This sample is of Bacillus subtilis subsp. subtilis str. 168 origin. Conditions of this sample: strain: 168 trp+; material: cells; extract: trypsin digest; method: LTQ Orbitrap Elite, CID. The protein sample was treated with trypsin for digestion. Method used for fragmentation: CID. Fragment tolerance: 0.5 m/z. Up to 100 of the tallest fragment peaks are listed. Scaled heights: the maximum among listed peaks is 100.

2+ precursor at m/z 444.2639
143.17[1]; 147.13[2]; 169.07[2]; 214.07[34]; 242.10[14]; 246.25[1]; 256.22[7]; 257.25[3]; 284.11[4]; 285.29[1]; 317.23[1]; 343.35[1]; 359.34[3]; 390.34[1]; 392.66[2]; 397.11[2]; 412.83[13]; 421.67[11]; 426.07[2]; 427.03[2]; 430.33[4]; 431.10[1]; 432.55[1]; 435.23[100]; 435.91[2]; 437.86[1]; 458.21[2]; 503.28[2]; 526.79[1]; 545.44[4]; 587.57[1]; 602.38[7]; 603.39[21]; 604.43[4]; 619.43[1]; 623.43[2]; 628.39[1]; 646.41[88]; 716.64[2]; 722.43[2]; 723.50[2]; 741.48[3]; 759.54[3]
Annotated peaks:
- 430.33: y4
- 545.44: y5
- 646.41: y6
- 759.54: y7
- 242.10: b2
- 214.07: a2
- 435.23: precursor-H2O^2
Putative peptide: [Carbamidomethyl]-ALTDLGIK [80%]